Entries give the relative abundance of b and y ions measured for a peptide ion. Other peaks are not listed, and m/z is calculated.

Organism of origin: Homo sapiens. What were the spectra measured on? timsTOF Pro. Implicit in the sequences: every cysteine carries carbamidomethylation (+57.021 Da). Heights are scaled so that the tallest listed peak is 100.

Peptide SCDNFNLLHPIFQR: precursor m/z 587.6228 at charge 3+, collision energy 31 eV
(660.383, 100) y5
(399.224, 42) y6++
(569.330, 32) y9++
(642.864, 32) y10++
(330.695, 29) y5++
(363.097, 29) b3
(757.399, 29) y12++
(450.246, 24) y3
(797.442, 23) y6
(910.526, 20) y7
(699.886, 20) y11++
(656.311, 18) b11++
(563.330, 5) y4
(1137.653, 5) y9
(1023.610, 5) y8

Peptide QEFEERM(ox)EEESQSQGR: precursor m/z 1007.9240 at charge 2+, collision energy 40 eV
(447.231, 100) y4
(405.177, 61) b3
(662.322, 60) y6
(1353.526, 29) b10
(791.364, 20) y7

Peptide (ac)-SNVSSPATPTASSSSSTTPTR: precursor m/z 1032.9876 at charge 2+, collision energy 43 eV
(343.161, 100) b3
(786.363, 95) b8
(430.193, 89) b4
(923.443, 86) y9
(614.278, 81) b6
(1279.612, 73) y13
(517.225, 68) b5
(575.315, 67) y5
(662.347, 64) y6
(244.093, 58) b2
(373.219, 58) y3
(685.315, 52) b7
(1380.660, 38) y14
(1081.512, 34) y11
(474.267, 26) y4
(1010.475, 23) y10
(984.463, 11) b10
(749.379, 10) y7
(836.411, 10) y8
(1548.750, 10) y16

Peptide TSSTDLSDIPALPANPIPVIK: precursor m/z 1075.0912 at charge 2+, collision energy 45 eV
(456.318, 100) y4
(1229.762, 80) y12
(920.421, 72) b9
(948.588, 62) y9
(807.337, 56) b8
(605.278, 46) b6
(1201.595, 43) b12
(1061.672, 38) y10
(780.498, 37) y7
(666.455, 36) y6
(1298.647, 32) b13
(359.265, 31) y3
(851.535, 29) y8
(1017.474, 27) b10
(692.310, 26) b7
(492.194, 25) b5
(569.402, 25) y5
(1342.846, 25) y13
(1544.905, 25) y15
(1693.864, 25) b17
(1088.511, 24) b11
(1483.728, 17) b15
(1457.873, 7) y14
(1132.709, 6) y11